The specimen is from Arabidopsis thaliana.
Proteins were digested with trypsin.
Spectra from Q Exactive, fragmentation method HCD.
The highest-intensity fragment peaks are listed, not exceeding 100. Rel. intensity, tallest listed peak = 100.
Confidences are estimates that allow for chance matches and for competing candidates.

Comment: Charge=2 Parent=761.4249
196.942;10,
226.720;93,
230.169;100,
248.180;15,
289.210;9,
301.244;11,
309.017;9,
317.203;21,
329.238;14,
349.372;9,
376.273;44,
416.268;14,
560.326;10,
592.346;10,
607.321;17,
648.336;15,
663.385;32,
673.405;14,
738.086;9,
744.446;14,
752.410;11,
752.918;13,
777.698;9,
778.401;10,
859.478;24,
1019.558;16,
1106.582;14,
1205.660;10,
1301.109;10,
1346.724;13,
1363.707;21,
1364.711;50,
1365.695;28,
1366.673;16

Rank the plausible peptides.
(+229.16)-SVSGLADASEK(+229.16) - almost certain, 99%

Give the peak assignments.
cleaved tag 230.169, a1 289.210, b1 317.203, y1 376.273, b2 416.268, b4 560.326, y3 592.346, y4 663.385, b5 673.405, b6 744.446, parent-H2O++ 752.410, parent-NH3++ 752.918, y5 778.401, b7 859.478, y8 1019.558, y9 1106.582, y10 1205.660

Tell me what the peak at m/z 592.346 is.
That's y3 at m/z 592.346, in other words the last 3 residues (SEK), charge 1+.

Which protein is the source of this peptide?
Heat shock 70 kDa protein 17 (HSP70-17, F4JMJ1), residues 503 to 513 (other genes whose proteins hold it: 3).